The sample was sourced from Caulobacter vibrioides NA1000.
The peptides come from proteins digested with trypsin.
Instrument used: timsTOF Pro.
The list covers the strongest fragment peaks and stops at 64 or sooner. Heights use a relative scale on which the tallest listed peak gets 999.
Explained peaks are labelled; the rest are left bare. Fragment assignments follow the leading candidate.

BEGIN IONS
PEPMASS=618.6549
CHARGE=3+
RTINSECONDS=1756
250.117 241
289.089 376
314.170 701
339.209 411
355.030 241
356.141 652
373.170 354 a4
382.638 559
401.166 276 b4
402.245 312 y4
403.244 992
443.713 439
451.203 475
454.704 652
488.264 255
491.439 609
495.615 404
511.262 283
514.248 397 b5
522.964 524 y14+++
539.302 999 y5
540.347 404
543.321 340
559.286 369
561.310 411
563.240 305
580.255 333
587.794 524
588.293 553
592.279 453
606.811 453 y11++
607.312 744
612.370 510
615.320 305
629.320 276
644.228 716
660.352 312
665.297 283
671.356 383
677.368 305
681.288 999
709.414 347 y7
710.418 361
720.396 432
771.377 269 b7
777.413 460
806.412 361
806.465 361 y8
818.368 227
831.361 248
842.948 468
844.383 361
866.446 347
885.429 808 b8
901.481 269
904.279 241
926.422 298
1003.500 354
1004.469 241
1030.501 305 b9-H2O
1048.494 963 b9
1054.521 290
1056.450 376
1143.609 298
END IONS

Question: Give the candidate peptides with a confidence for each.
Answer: GDDLLKENYPAVHAVGR
Posterior probability: 99%